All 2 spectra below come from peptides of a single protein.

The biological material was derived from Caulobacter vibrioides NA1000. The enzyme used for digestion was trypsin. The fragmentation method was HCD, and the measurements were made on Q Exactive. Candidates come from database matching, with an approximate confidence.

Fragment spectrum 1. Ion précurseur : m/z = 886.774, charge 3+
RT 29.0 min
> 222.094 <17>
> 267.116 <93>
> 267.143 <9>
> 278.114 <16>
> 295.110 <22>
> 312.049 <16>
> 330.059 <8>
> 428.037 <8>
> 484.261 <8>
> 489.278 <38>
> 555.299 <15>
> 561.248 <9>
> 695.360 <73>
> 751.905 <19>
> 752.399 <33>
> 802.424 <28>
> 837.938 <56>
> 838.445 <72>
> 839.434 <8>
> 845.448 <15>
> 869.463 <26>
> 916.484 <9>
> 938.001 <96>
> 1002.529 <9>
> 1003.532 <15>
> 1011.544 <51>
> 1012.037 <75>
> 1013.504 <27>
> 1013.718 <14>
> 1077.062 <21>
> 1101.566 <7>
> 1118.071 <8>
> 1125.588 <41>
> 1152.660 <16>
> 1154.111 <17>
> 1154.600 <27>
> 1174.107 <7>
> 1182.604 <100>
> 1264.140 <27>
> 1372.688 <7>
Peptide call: MYGGPMFTVATLPPTRADYETALR (secure, 99%)
Interpreted peaks: 267.12 [a2], 278.11 [YGG internal], 295.11 [b2], 695.36 [y12^2], 751.91 [y13^2], 752.40 [y6], 802.42 [y14^2], 837.94 [y15^2], 838.45 [y15^2+i], 938.00 [y17^2], 1002.53 [y18-H2O^2], 1011.54 [y18^2], 1012.04 [y18^2+i], 1077.06 [y19^2], 1125.59 [y20^2], 1154.11 [y21^2], 1174.11 [y22-NH3^2], 1182.60 [y22^2], 1264.14 [y23^2], 1372.69 [y12-NH3]

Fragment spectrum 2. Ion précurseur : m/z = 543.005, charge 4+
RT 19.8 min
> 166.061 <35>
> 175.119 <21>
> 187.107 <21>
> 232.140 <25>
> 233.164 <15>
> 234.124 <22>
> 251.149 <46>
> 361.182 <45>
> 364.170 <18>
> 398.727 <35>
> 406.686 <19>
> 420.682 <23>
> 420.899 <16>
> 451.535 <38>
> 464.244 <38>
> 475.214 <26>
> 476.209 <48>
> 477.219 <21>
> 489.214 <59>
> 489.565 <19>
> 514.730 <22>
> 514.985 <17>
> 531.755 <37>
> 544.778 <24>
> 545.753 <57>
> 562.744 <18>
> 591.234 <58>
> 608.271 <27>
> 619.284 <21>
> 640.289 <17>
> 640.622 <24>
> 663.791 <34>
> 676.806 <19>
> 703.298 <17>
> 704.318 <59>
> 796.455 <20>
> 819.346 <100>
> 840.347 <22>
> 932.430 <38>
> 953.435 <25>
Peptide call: IHGTDRDSAHFLDLDDEGR (secure, 99%)
Interpreted peaks: 175.12 [y1], 232.14 [y2], 251.15 [b2], 361.18 [y3], 364.17 [b10^3], 476.21 [y4], 477.22 [b9^2], 514.73 [y18^4], 514.99 [y18^4+i], 545.75 [b10^2], 591.23 [y5], 619.28 [b11^2], 640.29 [y17^3], 640.62 [y17^3+i], 704.32 [y6], 819.35 [y7], 932.43 [y8], 953.44 [b9]

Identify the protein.
Zinc dependent phospholipase C/S1-P1 nuclease-family protein (CCNA_01183, A0A0H3C6P5).

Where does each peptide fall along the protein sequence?
IHGTDRDSAHFLDLDDEGR (75-93), MYGGPMFTVATLPPTRADYETALR (94-117).

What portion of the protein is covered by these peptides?
The peptides cover 43 of the 342 residues, i.e. 13%.